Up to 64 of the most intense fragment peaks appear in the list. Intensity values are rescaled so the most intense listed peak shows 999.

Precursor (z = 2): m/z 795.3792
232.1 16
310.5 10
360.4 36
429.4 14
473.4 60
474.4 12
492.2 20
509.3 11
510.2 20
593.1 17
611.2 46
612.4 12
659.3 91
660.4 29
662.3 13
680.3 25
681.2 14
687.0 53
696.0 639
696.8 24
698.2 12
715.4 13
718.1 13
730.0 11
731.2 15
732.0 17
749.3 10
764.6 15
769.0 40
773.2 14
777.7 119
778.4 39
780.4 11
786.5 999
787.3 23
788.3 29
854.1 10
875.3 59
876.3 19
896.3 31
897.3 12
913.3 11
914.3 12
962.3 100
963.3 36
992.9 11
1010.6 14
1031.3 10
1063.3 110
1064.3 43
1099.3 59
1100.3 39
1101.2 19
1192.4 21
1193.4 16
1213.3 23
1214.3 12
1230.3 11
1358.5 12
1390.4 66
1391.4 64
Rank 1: QAPTETSSEWLQGR
Posterior probability: 99%
Other contenders: none
Theoretical neutral mass: 1588.7481 Da
Share of listed intensity explained: 74%
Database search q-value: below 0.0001
Source protein: Ribosome-binding protein 1 (BEMITA_LOCUS13219, A0A9P0F936)
Location: 306-319
Species: Bemisia tabaci
Precursor neutral mass: 1588.744 Da
Order not fixed by the main ion series: Q1-A2, P3-T4, W10-R14
Fragment assignments: 786.5 precursor-H2O 2+; 696.0 y12 2+; 1063.3 y9; 962.3 y8; 659.3 y5; 1390.4 y12; 1391.4 y12 isotope; 1099.3 b10-H2O; 875.3 y7; 611.2 b6-NH3; 1064.3 y9 isotope; 963.3 y8 isotope; 660.4 y5 isotope; 788.3 y6; 1213.3 b11-NH3; 1192.4 y10; 876.3 y7 isotope; 1193.4 y10 isotope; 612.4 b6-NH3 isotope; 1214.3 b11-NH3 isotope

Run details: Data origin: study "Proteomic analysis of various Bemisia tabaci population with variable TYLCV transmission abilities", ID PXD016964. The sample material stems from Bemisia tabaci. Proteolysis: trypsin. Acquisition instrument: LTQ Orbitrap Velos. Fragment tolerance: 0.5 m/z.